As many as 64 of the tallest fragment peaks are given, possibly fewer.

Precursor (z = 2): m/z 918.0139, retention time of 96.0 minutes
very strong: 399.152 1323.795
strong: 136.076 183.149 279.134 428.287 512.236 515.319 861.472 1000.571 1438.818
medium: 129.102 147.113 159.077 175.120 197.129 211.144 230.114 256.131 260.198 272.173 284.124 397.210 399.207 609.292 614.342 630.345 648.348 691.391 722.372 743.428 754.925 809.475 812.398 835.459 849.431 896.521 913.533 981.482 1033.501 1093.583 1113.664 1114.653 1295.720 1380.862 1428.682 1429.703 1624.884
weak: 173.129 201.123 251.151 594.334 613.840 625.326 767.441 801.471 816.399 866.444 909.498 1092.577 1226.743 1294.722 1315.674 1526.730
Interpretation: LPE[Carbamidomethyl]DPLLSGLLDSPALK
Match probability: 90%
Alternative assignments: nothing close
Modifications: carbamidomethylation on E3
Elemental formula: C83H139N19O27
Theoretical neutral mass: 1834.0088 Da
Mass error: +2.4 ppm
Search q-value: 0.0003
Ions assigned:
129.102  y1-H2O
147.113  y1
173.129  internal-LS-CO
183.149  a2
201.123  internal-LS
211.144  b2
256.131  internal-SPA
260.198  y2
284.124  internal-PE[Carbamidomethyl]
397.210  b3
399.152  internal-PE[Carbamidomethyl]D
428.287  y4
512.236  b4
515.319  y5
609.292  b5
630.345  y6
722.372  b6
743.428  y7
835.459  b7
861.472  y16++
896.521  y9-NH3
909.498  p-NH3++
913.533  y9
1000.571  y10
1113.664  y11
1226.743  y12
1323.795  y13
1438.818  y14
1624.884  y15

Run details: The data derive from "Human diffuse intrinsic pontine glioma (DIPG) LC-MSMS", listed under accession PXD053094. Species sampled: Homo sapiens. Sample conditions: material: anti-Flag immunoprecipitate from whole-cell lysate; extract: Flag affinity pull-down, SDS-PAGE gel bands. The protein sample was treated with trypsin for digestion. MS/MS on Q Exactive HF, fragmentation by HCD.